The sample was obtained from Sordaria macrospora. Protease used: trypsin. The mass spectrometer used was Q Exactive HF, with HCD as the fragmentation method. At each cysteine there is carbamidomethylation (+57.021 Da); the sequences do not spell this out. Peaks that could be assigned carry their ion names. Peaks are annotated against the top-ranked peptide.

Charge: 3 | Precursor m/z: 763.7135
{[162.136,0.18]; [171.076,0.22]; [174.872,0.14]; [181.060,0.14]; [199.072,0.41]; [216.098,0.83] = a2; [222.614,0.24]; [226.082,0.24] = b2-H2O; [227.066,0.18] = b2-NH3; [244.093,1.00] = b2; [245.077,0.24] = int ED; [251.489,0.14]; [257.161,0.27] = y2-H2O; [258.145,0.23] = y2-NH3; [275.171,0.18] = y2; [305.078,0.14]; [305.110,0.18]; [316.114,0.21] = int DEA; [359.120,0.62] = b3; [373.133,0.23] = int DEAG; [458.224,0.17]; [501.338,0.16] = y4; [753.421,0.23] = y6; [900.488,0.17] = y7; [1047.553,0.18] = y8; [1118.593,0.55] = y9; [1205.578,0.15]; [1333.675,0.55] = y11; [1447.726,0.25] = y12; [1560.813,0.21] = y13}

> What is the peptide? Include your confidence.
NEDEAGILNSQAFFHDLIQK
Est. probability: 99%

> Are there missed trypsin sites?
Count: 0.